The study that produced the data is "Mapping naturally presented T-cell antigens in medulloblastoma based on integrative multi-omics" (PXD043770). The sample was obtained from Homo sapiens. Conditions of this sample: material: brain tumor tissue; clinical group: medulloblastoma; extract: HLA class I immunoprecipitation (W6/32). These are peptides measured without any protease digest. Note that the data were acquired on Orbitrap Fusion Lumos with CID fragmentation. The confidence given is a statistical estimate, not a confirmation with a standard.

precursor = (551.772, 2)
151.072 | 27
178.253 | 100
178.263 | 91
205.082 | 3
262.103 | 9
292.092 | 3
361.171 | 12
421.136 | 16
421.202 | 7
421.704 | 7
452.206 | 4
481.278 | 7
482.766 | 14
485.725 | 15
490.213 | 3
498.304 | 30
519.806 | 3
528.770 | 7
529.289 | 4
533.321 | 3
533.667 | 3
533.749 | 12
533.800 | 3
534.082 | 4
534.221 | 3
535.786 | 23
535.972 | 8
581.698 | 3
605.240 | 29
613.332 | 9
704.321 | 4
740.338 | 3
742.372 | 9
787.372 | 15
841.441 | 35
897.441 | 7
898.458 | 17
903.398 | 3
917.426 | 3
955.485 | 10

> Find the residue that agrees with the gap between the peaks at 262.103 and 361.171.
With a residue mass of 99.068, valine (V) matches the gap of 99.068.

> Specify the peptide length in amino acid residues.
Length: 11 residues.

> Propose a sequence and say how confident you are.
GKVNVDEVGGE [very high]

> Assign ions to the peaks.
841.441: b8; 498.304: b5; 605.240: y6; 898.458: b9; 361.171: y4; 955.485: b10; 262.103: y3; 742.372: b7; 613.332: b6; 481.278: b5-NH3; 490.213: y5; 917.426: y9; 205.082: y2